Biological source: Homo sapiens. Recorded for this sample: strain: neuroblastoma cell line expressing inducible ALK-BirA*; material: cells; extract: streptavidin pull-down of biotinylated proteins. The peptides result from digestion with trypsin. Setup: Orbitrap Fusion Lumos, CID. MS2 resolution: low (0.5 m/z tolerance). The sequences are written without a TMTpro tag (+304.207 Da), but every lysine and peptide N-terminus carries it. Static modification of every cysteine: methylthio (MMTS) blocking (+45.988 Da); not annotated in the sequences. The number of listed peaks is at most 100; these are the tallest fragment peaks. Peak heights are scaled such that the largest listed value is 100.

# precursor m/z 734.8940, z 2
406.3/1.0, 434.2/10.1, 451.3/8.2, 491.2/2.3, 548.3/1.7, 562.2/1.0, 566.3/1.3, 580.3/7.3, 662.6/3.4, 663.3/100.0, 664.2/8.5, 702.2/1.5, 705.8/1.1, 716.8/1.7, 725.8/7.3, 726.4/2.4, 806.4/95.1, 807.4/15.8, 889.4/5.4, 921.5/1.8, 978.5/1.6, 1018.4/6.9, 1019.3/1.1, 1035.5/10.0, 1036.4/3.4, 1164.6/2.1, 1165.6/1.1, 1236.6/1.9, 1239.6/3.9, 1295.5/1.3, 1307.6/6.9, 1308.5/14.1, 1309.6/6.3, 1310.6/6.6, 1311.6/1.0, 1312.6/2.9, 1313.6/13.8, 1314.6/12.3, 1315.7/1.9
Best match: EGGDPEEK (confidence 99%)
Calculated mass: 1467.7702 Da
Precursor error: +2.2 ppm
Intensity explained: 75%
Cleavages seen: 5 of 7
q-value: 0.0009
Source protein: Multiple myeloma tumor-associated protein 2 (MMTAG2, Q9BU76)
Location: 106-113
Order taken from the database: G3-D4, P5-E6
Identified fragments:
| m/z | ion |
|---|---|
| 663.3 | b_4 |
| 806.4 | y_4 |
| 807.4 | y_4 iso1 |
| 434.2 | b_1 |
| 1035.5 | y_7 |
| 664.2 | b_4 iso1 |
| 451.3 | y_1 |
| 580.3 | y_2 |
| 725.8 | precursor-H2O^2+ |
| 1018.4 | b_7 |
| 889.4 | b_6 |
| 1036.4 | y_7 iso1 |
| 491.2 | b_2 |
| 1019.3 | b_7 iso1 |
| 406.3 | a_1 |